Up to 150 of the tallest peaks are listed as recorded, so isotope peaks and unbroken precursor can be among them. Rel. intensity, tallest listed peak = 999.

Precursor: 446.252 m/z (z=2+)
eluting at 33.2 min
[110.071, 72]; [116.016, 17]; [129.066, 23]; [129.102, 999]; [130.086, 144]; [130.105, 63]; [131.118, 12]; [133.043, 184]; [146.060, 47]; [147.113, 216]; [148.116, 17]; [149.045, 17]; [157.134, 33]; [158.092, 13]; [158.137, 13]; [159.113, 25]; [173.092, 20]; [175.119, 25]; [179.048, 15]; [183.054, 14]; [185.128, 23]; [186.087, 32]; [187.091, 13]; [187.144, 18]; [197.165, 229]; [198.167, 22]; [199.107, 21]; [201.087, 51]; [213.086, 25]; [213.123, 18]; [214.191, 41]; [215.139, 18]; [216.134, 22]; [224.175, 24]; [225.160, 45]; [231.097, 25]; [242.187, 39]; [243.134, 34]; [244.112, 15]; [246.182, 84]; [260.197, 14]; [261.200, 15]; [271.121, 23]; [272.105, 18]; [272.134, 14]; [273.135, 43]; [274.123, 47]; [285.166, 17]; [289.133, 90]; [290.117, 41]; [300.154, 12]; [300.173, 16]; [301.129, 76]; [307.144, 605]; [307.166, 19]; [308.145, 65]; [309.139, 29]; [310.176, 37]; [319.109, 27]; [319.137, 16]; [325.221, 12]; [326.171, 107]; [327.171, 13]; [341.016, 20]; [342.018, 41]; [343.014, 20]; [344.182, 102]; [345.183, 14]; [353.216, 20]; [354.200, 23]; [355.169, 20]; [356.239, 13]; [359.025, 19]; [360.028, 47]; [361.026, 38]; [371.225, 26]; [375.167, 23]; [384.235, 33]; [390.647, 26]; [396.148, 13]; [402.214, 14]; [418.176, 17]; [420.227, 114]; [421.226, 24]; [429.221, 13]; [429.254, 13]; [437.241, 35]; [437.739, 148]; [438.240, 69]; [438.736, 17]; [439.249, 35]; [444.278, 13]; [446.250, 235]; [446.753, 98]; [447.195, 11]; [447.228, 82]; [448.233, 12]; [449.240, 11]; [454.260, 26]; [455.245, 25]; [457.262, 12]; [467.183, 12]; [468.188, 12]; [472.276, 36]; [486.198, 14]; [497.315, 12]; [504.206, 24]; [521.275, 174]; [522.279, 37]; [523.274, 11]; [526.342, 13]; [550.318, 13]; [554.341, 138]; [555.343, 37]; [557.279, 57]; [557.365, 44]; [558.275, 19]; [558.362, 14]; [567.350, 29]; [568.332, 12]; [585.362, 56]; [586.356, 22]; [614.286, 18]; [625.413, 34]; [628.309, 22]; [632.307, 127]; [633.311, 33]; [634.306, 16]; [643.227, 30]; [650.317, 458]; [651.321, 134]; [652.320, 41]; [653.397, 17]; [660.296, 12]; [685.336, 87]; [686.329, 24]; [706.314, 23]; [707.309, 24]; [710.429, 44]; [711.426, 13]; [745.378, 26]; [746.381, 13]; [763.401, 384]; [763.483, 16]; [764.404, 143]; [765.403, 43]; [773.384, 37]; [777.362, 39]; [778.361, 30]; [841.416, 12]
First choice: KIETIC(cam)K
Estimated probability: 99%
Lower-ranked matches: nothing close
Modifications: carbamidomethylation on C6
Theoretical neutral mass: 890.4895 Da
Intensity explained: 67%
Backbone bonds with an ion: 6 of 6
Order taken from the database: none
Assignments:
| m/z | ion |
|---|---|
| 129.102 | y(1)-18 |
| 307.144 | y(2) |
| 650.317 | y(5) |
| 763.401 | y(6) |
| 446.250 | parent^2+ |
| 147.113 | y(1) |
| 133.043 | imm(C(cam)) |
| 521.275 | y(4) |
| 437.739 | parent-17^2+ |
| 130.086 | y(1)-17 |
| 764.404 | y(6) 13C |
| 651.321 | y(5) 13C |
| 632.307 | y(5)-18 |
| 420.227 | y(3) |
| 326.171 | internal-IET-18 |
| 344.182 | internal-IET |
| 446.753 | parent^2+ 13C |
| 289.133 | y(2)-18 |
| 438.240 | parent-17^2+ 13C |
| 308.145 | y(2) 13C |
| 130.105 | y(1)-18 13C |
| 585.362 | b(5) |
| 274.123 | internal-IC(cam) |
| 225.160 | b(2)-17 |
| 557.365 | a(5) |
| 765.403 | y(6) 13C2 |
| 652.320 | y(5) 13C2 |
| 214.191 | a(2) |
| 290.117 | y(2)-17 |
| 242.187 | b(2) |
| 522.279 | y(4) 13C |
| 472.276 | b(4) |
| 243.134 | internal-IE |
| 633.311 | y(5)-18 13C |
| 567.350 | b(5)-18 |
| 371.225 | b(3) |
| 213.086 | internal-ET-18 |
| 455.245 | b(4)-17 |
| 231.097 | internal-ET |
| 421.226 | y(3) 13C |
| 224.175 | b(2)-18 |
| 354.200 | b(3)-17 |
| 375.167 | internal-TIC(cam) |
| 353.216 | b(3)-18 |
| 187.144 | internal-TI-28 |
| 215.139 | internal-TI |
| 148.116 | y(1) 13C |
| 402.214 | y(3)-18 |
| 345.183 | internal-IET 13C |
| 327.171 | internal-IET-18 13C |
| 444.278 | a(4) |
| 568.332 | b(5)-17 |
| 457.262 | internal-IETI |

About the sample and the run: Proteolysis was carried out with trypsin. Mass spectrometer: Orbitrap Exploris 480. Fragmentation method: HCD.